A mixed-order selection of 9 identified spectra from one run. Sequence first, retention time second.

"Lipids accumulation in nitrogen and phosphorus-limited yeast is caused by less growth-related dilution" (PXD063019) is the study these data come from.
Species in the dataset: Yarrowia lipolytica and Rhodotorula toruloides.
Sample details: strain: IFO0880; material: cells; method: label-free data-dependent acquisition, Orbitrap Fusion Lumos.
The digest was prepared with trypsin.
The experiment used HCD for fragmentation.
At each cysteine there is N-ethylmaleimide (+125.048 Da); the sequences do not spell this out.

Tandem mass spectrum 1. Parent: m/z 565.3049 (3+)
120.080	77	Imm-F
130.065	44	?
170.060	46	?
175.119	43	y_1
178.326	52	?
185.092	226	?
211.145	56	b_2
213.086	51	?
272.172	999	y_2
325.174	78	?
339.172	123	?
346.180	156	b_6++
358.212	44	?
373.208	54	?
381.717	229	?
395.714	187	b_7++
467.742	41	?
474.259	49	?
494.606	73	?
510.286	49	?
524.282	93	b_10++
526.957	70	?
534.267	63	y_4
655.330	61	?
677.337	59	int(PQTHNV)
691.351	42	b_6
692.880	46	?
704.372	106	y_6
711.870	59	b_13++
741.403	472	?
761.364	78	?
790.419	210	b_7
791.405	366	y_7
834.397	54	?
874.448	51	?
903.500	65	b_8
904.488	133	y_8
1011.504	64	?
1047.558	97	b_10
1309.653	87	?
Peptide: IPQTHNVLSGLFDPR
Probability: 99%
Other candidates: none found
Apparently also in the isolation window: DPPLFLHITADTPEK, 3+, precursor 565.30. Ions: b_2 at 213.09, y_3 at 373.21, y_4 at 474.26, y_7 at 761.36, y_8 at 874.45, y_9 at 1011.50
Recorded at 69.6 min

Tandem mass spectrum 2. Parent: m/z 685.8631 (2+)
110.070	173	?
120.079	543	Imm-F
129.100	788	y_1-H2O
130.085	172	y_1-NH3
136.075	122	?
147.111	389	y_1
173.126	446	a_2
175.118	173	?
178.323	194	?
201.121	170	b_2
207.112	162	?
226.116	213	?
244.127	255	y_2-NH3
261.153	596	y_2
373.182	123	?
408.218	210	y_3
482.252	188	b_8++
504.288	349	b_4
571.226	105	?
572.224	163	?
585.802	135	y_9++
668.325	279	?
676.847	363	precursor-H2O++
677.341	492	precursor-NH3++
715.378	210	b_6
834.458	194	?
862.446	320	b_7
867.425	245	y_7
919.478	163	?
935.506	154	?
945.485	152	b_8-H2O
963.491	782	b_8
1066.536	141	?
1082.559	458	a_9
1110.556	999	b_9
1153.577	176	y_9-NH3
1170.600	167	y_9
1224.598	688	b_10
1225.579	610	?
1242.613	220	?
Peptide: SIFRPNFTFNK
Probability: 99%
Other candidates: none found
Recorded at 58.1 min

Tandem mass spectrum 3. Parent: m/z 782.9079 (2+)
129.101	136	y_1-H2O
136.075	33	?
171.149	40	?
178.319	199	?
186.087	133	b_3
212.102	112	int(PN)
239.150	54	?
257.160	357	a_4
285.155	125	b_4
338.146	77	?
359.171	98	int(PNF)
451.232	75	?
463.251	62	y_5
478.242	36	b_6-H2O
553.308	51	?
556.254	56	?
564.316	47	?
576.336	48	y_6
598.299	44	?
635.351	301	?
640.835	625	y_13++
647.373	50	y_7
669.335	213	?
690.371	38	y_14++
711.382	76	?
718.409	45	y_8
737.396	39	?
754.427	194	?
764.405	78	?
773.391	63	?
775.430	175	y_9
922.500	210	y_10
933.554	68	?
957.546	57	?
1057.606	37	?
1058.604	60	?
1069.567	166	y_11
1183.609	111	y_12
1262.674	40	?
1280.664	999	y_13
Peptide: GAGVPNFFGAALGSTAK
Probability: 99%
Other candidates: none found
Recorded at 77.9 min

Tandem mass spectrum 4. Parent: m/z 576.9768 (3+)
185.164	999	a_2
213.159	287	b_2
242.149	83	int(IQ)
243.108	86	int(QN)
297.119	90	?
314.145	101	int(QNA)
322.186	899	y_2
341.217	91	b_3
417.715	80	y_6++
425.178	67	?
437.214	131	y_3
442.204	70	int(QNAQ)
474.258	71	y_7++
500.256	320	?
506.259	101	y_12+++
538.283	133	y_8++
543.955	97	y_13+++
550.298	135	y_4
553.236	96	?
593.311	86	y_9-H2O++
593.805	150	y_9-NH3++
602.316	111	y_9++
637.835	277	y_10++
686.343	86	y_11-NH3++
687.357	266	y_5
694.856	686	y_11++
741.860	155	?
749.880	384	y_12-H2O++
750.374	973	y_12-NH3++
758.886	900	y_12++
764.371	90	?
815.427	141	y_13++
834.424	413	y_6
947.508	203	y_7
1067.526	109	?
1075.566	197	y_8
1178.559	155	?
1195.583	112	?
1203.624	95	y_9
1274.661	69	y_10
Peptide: VIQNAQQIFHIDFR
Probability: 99%
Other candidates: none found
Recorded at 71.8 min

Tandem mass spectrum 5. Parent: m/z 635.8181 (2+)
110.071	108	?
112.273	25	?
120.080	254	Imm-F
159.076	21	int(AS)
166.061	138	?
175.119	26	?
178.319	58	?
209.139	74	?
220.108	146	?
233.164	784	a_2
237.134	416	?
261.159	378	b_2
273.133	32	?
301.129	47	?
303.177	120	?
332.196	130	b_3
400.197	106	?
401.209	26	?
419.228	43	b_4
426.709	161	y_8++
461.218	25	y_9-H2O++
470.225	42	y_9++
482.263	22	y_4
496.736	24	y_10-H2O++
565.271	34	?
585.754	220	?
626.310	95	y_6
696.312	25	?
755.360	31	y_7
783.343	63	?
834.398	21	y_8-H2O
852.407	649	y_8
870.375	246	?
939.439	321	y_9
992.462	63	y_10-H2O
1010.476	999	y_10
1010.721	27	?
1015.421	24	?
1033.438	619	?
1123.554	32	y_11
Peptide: FIASPEGSSTFK
Probability: 99%
Other candidates: none found
Apparently also in the isolation window: VHYSSMFDAGR, 2+, precursor 635.29. Ions: y_1 at 175.12, b_2 at 237.13, y_3 at 303.18, b_3 at 400.20, y_5 at 565.27, y_6 at 696.31, y_7 at 783.34, y_8 at 870.38, y_9 at 1033.44
Recorded at 44.1 min

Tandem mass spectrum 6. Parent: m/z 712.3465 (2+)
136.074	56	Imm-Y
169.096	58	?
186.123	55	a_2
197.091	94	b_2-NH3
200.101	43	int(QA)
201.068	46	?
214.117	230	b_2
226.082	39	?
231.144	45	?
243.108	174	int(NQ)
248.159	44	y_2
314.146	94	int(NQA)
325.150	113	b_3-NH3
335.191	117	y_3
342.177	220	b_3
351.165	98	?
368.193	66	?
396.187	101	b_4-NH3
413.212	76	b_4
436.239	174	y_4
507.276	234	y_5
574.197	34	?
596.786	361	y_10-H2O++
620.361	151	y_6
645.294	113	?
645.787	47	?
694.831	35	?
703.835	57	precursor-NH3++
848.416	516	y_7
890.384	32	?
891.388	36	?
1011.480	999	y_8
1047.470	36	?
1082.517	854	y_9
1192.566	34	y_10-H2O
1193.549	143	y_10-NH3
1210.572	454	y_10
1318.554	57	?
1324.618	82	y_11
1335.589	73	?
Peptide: VNQAYCIATSTK
Probability: 99%
Other candidates: none found
Recorded at 45.7 min

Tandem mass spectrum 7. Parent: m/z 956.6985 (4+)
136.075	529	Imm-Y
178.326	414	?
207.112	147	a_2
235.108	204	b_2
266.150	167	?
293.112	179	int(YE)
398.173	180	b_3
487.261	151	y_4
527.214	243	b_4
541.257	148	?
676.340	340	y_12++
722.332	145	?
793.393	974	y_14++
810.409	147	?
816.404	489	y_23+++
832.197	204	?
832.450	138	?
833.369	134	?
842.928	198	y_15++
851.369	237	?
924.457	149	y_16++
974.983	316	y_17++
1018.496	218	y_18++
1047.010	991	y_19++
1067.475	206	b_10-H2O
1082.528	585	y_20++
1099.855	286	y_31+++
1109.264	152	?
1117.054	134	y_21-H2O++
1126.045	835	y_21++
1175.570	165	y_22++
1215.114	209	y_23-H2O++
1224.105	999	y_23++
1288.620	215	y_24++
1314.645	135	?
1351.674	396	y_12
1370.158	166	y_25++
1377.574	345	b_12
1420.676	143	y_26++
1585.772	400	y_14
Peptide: YAYEPTSTATYEPVSAGSTYVPHPSSLHQSQPSQR
Probability: 99%
Other candidates: none found
Recorded at 53.3 min

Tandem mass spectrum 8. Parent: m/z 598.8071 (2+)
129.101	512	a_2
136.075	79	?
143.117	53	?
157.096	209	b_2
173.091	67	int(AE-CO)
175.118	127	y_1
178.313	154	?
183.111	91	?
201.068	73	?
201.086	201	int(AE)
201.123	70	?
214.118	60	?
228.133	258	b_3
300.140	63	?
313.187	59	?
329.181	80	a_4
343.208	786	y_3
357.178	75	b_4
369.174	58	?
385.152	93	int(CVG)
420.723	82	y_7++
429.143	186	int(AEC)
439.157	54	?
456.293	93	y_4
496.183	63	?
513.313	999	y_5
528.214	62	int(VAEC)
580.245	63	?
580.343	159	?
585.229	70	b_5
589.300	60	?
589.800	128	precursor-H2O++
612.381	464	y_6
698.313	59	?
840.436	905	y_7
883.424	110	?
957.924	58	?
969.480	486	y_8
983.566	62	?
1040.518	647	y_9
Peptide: GVAECVGIPAR
Probability: 99%
Other candidates: none found
Recorded at 55.7 min

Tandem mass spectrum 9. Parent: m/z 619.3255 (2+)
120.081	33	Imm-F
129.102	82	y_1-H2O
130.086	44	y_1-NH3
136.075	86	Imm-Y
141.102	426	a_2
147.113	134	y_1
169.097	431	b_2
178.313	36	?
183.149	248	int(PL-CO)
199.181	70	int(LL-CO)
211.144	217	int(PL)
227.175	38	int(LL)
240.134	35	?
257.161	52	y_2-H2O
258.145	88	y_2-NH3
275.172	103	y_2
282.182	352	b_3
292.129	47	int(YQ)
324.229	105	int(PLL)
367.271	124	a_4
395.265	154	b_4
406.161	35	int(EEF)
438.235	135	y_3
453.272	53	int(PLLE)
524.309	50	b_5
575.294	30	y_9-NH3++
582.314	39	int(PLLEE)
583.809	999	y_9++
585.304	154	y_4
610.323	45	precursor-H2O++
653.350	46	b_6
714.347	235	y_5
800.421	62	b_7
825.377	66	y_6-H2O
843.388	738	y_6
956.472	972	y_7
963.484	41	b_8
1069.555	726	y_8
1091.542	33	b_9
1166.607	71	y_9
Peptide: APLLEEFYQK
Probability: 99%
Other candidates: none found
Recorded at 65.0 min